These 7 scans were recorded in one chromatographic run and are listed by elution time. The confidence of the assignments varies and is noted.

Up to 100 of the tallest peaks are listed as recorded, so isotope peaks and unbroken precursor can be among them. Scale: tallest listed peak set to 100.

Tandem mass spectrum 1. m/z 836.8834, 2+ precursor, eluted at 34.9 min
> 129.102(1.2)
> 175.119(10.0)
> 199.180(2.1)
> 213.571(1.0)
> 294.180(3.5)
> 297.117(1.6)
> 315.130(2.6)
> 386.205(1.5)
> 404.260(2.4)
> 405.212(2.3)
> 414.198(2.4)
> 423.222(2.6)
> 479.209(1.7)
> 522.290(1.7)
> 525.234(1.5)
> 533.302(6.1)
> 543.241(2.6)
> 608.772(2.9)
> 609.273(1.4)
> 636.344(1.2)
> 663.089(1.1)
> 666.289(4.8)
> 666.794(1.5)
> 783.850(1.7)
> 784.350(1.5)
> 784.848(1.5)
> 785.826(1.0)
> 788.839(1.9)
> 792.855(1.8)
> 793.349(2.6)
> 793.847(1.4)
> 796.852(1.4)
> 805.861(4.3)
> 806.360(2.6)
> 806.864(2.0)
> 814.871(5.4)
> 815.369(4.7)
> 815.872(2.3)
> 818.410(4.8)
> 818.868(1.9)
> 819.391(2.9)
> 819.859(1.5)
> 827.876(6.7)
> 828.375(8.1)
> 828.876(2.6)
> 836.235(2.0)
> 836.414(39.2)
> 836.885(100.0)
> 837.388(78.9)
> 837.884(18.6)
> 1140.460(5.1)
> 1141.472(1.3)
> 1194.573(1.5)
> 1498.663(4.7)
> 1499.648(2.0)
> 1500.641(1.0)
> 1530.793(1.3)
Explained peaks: 175.119 y1 | 404.260 y3 | 533.302 y4 | 479.209 b4 | 1140.460 b10 | 199.180 a2 | 827.876 prec-18^2+ | 828.375 prec-17^2+ | 836.885 prec^2+ | 828.876 prec-17^2+ 13C | 837.388 prec^2+ 13C | 837.884 prec^2+ 13C2 | 1141.472 b10 13C
Match: LLDDSQTETDETKR with a sodium ion in place of a proton (+21.982 Da); the site is not settled
Assignment confidence: 0.35
Next best: none

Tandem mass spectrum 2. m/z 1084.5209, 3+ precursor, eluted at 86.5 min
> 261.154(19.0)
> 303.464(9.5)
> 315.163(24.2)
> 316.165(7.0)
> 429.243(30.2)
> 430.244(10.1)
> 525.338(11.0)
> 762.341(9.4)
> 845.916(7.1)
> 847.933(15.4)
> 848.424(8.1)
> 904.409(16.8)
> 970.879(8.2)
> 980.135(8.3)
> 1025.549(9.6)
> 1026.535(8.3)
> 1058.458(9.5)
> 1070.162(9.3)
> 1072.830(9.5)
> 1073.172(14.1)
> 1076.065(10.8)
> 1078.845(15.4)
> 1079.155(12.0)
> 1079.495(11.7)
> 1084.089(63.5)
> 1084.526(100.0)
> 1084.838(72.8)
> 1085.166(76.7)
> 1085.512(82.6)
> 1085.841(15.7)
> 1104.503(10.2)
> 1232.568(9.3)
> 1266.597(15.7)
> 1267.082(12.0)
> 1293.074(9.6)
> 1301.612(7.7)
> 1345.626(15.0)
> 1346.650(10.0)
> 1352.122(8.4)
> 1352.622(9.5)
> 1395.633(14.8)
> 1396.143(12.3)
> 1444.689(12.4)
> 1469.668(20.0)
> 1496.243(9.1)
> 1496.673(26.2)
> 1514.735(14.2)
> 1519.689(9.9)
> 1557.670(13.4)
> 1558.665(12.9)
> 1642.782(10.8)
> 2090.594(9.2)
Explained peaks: 261.154 y2 | 762.341 y7 | 1104.503 y10 | 1232.568 y11 | 847.933 y15^2+ | 1301.612 y24^2+ | 1352.122 y25^2+ | 1395.633 y26^2+ | 315.163 b3 | 1557.670 b15 | 904.409 b17^2+ | 1078.845 prec-17^3+ | 316.165 b3 13C | 1352.622 y25^2+ 13C | 1396.143 y26^2+ 13C | 1558.665 b15 13C
Match: SQVFSTAADNQTAVDIHVLQGERPMSADNK + a sodium ion in place of a proton (+21.982 Da) (site open)
Assignment confidence: 0.40
Next best: none

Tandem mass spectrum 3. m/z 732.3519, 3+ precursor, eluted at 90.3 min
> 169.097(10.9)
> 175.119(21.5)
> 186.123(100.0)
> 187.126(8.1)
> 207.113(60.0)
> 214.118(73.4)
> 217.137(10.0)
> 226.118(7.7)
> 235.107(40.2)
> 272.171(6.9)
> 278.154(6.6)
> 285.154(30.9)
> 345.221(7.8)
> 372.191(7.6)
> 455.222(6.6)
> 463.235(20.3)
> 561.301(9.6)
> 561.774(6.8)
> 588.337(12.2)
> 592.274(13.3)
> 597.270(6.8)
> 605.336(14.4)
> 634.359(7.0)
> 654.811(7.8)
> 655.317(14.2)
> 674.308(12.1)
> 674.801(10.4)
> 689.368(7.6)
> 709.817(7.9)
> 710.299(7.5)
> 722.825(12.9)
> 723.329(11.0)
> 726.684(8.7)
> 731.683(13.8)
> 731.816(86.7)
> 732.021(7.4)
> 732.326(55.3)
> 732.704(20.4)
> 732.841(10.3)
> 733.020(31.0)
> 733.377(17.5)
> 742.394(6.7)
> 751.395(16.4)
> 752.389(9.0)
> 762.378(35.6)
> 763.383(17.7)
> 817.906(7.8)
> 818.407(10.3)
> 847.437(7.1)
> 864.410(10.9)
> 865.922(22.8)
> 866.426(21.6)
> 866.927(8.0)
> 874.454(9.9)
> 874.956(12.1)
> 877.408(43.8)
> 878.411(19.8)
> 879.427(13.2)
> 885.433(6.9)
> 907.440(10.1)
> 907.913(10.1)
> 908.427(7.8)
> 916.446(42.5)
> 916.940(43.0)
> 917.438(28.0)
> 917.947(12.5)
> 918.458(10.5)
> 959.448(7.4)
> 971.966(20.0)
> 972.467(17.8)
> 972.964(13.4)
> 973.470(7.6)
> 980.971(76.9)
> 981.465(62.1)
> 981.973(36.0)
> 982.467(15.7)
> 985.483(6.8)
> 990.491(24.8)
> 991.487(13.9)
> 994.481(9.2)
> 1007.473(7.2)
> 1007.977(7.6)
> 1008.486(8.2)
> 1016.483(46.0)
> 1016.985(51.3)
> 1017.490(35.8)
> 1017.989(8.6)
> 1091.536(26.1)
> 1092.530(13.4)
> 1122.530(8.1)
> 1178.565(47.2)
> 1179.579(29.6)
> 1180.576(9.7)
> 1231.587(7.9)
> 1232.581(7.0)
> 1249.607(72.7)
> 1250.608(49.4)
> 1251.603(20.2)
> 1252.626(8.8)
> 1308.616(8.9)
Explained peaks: -
Match: unknown

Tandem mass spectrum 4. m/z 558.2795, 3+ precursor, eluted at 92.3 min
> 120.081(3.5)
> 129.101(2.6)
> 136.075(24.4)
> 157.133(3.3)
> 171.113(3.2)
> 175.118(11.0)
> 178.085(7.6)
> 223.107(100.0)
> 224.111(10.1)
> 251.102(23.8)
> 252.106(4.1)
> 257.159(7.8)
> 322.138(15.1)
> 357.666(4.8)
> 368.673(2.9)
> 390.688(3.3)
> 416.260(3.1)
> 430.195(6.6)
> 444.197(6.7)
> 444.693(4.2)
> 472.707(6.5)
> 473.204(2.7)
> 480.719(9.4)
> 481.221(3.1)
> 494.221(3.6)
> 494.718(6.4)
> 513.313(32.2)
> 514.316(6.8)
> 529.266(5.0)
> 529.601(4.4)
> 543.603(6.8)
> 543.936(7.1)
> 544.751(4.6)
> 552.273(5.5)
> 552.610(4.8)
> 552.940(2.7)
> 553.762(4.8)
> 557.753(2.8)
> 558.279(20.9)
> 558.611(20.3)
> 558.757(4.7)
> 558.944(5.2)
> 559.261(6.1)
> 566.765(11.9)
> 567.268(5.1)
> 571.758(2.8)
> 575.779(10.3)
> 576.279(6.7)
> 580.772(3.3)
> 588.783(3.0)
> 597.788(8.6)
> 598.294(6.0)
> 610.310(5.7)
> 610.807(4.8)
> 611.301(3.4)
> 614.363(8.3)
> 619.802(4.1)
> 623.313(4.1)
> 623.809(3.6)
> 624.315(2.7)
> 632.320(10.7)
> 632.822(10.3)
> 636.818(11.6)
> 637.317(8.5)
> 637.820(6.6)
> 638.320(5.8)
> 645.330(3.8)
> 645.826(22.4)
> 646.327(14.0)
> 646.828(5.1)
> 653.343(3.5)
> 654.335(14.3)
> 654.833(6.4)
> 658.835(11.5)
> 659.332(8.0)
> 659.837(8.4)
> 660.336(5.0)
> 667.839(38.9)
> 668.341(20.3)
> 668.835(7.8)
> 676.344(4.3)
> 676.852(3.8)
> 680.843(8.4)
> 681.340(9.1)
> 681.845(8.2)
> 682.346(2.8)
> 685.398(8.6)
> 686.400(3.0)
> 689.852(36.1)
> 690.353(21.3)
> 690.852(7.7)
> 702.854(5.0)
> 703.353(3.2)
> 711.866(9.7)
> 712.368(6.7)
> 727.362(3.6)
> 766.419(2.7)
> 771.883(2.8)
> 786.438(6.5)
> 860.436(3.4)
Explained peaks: 175.118 y1 | 416.260 y3 | 513.313 y4 | 257.159 y4^2+ | 614.363 y5 | 685.398 y6 | 786.438 y7 | 619.802 y11^2+ | 676.344 y12^2+ | 711.866 y13^2+ | 529.266 y14^3+ | 251.102 b2 | 322.138 b3 | 575.779 y10-17^2+ | 667.839 y12-17^2+ | 702.854 y13-18^2+ | 223.107 a2 | 552.273 prec-18^3+ | 558.279 prec^3+ | 136.075 immonium Y | 224.111 a2 13C | 252.106 b2 13C | 514.316 y4 13C | 529.601 y14^3+ 13C | 552.610 prec-18^3+ 13C | 552.940 prec-18^3+ 13C2 | 558.611 prec^3+ 13C | 558.944 prec^3+ 13C2 | 576.279 y10-17^2+ 13C | 668.341 y12-17^2+ 13C | 686.400 y6 13C | 703.353 y13-18^2+ 13C | 712.368 y13^2+ 13C
Match: SYAIAITETATPQLR + a calcium ion in place of two protons (+37.947 Da) (site open)
Assignment confidence: 0.90
Next best: none

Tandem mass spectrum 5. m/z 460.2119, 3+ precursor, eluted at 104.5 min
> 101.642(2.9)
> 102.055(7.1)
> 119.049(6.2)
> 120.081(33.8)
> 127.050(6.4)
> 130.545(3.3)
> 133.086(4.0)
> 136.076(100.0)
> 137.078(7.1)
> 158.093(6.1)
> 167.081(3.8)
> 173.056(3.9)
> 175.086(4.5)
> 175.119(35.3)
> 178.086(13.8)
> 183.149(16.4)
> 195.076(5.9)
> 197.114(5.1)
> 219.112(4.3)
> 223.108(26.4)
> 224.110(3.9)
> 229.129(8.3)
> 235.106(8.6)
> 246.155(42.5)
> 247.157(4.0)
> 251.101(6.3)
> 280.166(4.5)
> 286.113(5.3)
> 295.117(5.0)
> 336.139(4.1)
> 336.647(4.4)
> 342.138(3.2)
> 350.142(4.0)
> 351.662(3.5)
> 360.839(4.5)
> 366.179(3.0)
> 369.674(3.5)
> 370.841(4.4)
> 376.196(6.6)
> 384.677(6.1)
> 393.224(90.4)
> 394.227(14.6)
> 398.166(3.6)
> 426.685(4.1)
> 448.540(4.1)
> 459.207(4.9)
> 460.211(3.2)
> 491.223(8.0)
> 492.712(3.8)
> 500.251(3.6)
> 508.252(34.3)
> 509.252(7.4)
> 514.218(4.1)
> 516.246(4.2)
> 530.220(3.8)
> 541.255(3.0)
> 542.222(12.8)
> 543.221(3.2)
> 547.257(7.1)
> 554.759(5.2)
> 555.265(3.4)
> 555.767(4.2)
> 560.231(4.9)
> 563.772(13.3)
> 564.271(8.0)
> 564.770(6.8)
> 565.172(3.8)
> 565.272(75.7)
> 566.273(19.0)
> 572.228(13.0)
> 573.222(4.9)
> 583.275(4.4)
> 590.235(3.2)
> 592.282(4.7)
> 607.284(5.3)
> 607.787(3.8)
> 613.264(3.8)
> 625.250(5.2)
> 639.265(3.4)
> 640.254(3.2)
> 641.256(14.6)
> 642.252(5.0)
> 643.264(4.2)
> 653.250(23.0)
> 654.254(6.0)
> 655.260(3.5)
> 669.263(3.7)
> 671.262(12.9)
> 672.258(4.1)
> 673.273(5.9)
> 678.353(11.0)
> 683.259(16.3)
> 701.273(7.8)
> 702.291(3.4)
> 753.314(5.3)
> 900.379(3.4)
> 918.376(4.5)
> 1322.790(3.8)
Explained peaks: 175.119 y1 | 246.155 y2 | 393.224 y3 | 197.114 y3^2+ | 508.252 y4 | 565.272 y5 | 678.353 y6 | 918.376 y8 | 516.246 y9^2+ | 251.101 b2 | 701.273 b6 | 158.093 y1-17 | 229.129 y2-17 | 376.196 y3-17 | 491.223 y4-17 | 547.257 y5-18 | 900.379 y8-18 | 683.259 b6-18 | 223.108 a2 | 673.273 a6 | 460.211 prec^3+ | 173.056 GD internal | 219.112 FA internal | 120.081 immonium F | 136.076 immonium Y | 137.078 immonium Y 13C | 224.110 a2 13C | 247.157 y2 13C | 394.227 y3 13C | 509.252 y4 13C | 566.273 y5 13C
Match: YSPISELGDFAR with an aluminium ion in place of three protons (+23.958 Da); the site is not settled
Assignment confidence: 0.90
Next best: none

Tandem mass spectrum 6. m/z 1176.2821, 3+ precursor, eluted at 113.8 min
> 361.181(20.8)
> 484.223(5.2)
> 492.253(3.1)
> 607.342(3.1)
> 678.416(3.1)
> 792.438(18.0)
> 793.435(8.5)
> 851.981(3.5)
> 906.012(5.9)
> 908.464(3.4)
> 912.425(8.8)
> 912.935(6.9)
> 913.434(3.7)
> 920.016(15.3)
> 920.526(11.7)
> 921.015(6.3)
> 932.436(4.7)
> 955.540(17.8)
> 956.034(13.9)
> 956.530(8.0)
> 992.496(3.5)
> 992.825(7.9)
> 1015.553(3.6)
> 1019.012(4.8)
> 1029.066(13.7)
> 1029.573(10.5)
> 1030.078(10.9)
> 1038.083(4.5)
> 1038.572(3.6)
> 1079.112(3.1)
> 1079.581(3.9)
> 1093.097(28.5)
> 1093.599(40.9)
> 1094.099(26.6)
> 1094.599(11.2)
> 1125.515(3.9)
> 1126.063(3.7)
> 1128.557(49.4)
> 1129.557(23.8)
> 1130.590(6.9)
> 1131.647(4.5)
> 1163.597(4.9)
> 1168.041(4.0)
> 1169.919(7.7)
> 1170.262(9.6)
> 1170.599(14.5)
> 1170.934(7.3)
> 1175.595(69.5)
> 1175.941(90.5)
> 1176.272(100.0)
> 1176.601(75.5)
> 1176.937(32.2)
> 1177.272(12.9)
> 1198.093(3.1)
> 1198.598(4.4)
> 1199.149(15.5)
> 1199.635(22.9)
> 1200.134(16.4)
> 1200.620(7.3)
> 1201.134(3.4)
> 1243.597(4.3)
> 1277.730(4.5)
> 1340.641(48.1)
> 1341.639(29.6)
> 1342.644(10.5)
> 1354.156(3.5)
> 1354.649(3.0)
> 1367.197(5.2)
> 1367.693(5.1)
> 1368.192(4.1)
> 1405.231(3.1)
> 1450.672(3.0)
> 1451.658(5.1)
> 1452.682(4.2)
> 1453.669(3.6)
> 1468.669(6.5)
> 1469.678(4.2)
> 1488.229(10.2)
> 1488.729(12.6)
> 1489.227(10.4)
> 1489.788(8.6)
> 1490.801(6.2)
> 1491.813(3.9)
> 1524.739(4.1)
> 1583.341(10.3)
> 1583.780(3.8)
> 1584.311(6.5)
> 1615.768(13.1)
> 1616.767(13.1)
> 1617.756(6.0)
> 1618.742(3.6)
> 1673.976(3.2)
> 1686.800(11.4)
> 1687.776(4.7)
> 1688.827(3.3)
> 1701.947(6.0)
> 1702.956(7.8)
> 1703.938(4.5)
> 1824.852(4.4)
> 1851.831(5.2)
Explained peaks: 361.181 y3 | 932.436 y8 | 1128.557 y10 | 1243.597 y11 | 1340.641 y12 | 1468.669 y13 | 1615.768 y14 | 1686.800 y15 | 912.425 y16^2+ | 1198.093 y21^2+ | 1367.197 y24^2+ | 792.438 b6 | 1277.730 b10 | 1489.788 b12 | 1701.947 b14 | 920.016 b15^2+ | 955.540 b16^2+ | 1029.066 b17^2+ | 1093.097 b18^2+ | 1199.149 b20^2+ | 1450.672 y13-18 | 1451.658 y13-17 | 1673.976 a14 | 1169.919 prec-17^3+ | 793.435 b6 13C | 956.034 b16^2+ 13C | 956.530 b16^2+ 13C2 | 1029.573 b17^2+ 13C | 1030.078 b17^2+ 13C2 | 1093.599 b18^2+ 13C | 1094.099 b18^2+ 13C2 | 1094.599 b18^2+ 13C3 | 1129.557 y10 13C | 1170.262 prec-17^3+ 13C | 1170.599 prec-17^3+ 13C2 | 1170.934 prec-17^3+ 13C3 | 1198.598 y21^2+ 13C | 1341.639 y12 13C | 1342.644 y12 13C2 | 1367.693 y24^2+ 13C | 1368.192 y24^2+ 13C2 | 1469.678 y13 13C | 1490.801 b12 13C | 1491.813 b12 13C2 | 1616.767 y14 13C | 1702.956 b14 13C
Match: IFFIRDPLKFPDLVHAFQPDPVTNIQDGER with an M+2 precursor
Assignment confidence: 0.99
Next best: none
Cleavages seen: 13 of 29

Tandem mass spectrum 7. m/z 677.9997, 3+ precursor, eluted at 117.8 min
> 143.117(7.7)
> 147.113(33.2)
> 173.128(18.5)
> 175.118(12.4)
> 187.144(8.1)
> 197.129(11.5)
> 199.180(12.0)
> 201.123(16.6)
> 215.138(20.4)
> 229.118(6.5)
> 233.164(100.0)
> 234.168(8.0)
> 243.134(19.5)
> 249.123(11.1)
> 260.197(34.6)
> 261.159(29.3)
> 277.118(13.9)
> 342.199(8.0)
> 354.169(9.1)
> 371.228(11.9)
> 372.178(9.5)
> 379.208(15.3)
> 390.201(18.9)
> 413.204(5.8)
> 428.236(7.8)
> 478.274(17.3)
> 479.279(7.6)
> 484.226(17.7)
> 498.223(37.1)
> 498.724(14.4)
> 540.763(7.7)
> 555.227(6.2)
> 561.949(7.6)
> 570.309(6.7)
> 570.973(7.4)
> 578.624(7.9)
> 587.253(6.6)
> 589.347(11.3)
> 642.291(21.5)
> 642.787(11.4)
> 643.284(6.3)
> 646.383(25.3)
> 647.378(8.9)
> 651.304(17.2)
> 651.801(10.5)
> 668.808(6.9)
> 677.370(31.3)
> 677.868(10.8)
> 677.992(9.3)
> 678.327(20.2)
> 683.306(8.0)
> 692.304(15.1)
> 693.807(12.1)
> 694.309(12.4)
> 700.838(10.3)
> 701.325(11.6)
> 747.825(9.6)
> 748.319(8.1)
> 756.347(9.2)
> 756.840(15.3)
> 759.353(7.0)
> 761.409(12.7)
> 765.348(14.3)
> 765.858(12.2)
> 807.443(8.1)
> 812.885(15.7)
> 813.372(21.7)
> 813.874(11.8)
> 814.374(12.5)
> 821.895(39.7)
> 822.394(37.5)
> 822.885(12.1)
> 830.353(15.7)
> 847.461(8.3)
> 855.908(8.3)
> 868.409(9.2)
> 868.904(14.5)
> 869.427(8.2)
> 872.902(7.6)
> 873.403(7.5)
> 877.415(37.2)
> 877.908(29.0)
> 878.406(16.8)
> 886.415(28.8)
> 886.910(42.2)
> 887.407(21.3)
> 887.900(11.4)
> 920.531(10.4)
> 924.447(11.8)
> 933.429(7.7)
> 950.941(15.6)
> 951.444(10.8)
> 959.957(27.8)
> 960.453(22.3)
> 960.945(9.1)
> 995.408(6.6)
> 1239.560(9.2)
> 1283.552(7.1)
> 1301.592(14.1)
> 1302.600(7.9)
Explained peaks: 147.113 y1 | 260.197 y2 | 589.347 y5 | 646.383 y6 | 761.409 y7 | 1301.592 y11 | 651.304 y11^2+ | 700.838 y12^2+ | 765.348 y13^2+ | 821.895 y14^2+ | 886.415 y15^2+ | 959.957 y16^2+ | 261.159 b2 | 390.201 b3 | 371.228 y3-18 | 642.291 y11-18^2+ | 756.347 y13-18^2+ | 756.840 y13-17^2+ | 812.885 y14-18^2+ | 813.372 y14-17^2+ | 877.415 y15-18^2+ | 950.941 y16-18^2+ | 233.164 a2 | 173.128 TV-28 internal | 197.129 VP internal | 201.123 TV internal | 215.138 EI-28 internal | 229.118 EV internal | 243.134 EI internal | 249.123 FE-28 internal | 277.118 FE internal | 342.199 IEV internal | 372.178 EIE internal | 234.168 a2 13C | 642.787 y11-18^2+ 13C | 643.284 y11-18^2+ 13C2 | 651.801 y11^2+ 13C | 813.874 y14-17^2+ 13C | 814.374 y14-17^2+ 13C2 | 822.394 y14^2+ 13C | 886.910 y15^2+ 13C | 887.407 y15^2+ 13C2 | 951.444 y16-18^2+ 13C | 960.453 y16^2+ 13C | 1302.600 y11 13C
Match: LFEIEVPEIYDGTVELK with a calcium ion in place of two protons (+37.947 Da) (unlocalised)
Assignment confidence: 0.90
Next best: none

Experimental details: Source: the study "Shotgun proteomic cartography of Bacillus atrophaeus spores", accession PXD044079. This sample is of Bacillus atrophaeus ATCC 9372 origin. Recorded for this sample: strain: ATCC 9372; material: spores; extract: SDS-PAGE single band, trypsin digest. Peptides were produced with trypsin as the protease. For these measurements the instrument was Q Exactive HF.